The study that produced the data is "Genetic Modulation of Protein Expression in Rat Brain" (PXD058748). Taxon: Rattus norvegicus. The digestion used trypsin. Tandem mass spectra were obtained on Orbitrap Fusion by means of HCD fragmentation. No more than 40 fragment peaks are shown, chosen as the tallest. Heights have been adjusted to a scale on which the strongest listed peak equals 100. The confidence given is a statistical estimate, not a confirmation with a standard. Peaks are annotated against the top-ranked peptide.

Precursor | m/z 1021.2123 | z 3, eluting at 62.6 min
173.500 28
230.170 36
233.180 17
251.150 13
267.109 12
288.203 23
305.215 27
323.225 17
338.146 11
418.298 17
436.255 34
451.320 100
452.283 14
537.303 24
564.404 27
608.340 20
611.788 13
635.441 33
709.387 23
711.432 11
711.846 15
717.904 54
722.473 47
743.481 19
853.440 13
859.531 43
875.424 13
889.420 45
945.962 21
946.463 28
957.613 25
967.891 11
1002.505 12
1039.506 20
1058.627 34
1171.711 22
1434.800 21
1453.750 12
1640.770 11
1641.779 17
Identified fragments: 451.320: y1, 564.404: y2, 635.441: y3, 722.473: y4, 859.531: y5, 1058.627: y7, 1171.711: y8, 711.432: y10++, 436.255: b1, 537.303: b2, 608.340: b3, 709.387: b4, 853.440: b6, 1039.506: b8, 1640.770: b14, 889.420: b15++, 945.962: b16++, 1002.505: b17++, 251.150: internal HL, 267.109: internal EH, 338.146: internal AEH, 305.215: intact tag, 946.463: b16++ isotope, 1641.779: b14 isotope
Ranked matches:
1) [TMTpro]-MTATGSGENSTVAEHLIAQHSAIK[TMTpro] (99%)
Elemental formula: C118[13C]14H219N33[15N]4O43S
Monoisotopic mass: 3060.6159 Da
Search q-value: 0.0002